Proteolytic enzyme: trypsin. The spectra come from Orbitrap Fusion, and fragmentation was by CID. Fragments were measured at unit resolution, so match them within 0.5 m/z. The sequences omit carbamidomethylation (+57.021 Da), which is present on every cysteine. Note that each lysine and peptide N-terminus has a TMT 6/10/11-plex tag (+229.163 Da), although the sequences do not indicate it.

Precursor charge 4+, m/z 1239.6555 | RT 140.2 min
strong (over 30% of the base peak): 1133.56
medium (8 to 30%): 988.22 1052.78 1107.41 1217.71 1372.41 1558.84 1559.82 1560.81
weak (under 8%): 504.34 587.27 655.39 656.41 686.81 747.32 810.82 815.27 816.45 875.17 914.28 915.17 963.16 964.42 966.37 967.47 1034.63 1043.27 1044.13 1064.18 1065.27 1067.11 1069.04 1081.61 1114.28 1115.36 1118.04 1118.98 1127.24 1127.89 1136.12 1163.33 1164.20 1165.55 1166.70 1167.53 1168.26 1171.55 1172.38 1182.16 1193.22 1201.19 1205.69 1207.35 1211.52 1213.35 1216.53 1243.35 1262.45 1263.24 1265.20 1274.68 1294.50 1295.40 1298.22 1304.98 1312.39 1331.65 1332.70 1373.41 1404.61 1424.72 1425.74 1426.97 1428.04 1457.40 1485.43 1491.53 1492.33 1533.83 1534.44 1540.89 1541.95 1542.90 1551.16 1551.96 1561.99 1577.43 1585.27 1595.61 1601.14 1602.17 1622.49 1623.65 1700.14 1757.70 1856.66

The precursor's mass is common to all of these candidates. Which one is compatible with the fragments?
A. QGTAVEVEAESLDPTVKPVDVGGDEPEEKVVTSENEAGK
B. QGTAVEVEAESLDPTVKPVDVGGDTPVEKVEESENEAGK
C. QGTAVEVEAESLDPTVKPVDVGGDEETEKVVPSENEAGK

A

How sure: firm, 99%
Assigned peaks: 815.27 is b6, 816.45 is b6+i, 988.22 is y14^2, 1043.27 is b8, 1052.78 is y15^2, 1064.18 is y8, 1065.27 is y8+i, 1107.41 is b17^2, 1133.56 is y26^3, 1216.53 is y19^2, 1372.41 is y22^2, 1558.84 is b13, 1559.82 is b13+i